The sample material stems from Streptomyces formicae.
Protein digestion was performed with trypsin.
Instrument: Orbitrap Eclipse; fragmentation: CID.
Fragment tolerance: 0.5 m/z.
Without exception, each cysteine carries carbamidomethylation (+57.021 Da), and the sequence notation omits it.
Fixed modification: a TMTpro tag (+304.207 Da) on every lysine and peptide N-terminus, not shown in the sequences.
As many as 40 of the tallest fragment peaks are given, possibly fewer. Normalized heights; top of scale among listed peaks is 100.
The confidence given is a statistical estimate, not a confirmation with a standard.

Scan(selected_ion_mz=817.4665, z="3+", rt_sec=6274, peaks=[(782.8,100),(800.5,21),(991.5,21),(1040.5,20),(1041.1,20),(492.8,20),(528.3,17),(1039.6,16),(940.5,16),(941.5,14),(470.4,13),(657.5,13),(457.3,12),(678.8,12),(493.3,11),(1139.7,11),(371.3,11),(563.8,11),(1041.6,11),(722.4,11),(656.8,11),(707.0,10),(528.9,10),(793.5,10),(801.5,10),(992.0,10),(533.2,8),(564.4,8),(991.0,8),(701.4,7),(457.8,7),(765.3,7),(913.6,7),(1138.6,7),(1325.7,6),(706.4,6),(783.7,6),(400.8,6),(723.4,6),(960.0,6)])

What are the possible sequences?
LDPAVIAAADAVVFAHDVPVR (confidence 0.99)

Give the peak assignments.
y3 at 371.3, b5++ at 400.8, b6++ at 457.3, y4 at 470.4, b7++ at 492.8, b8++ at 528.3, b2 at 533.2, b9++ at 563.8, b11++ at 656.8, b4 at 701.4, b12++ at 706.4, y6 at 722.4, y6 isotope at 723.4, y7 at 793.5, b5 at 800.5, b5 isotope at 801.5, b6 at 913.6, y8 at 940.5, y19++ at 960.0, b17++ at 991.5, y9 at 1039.6, b18++ at 1040.5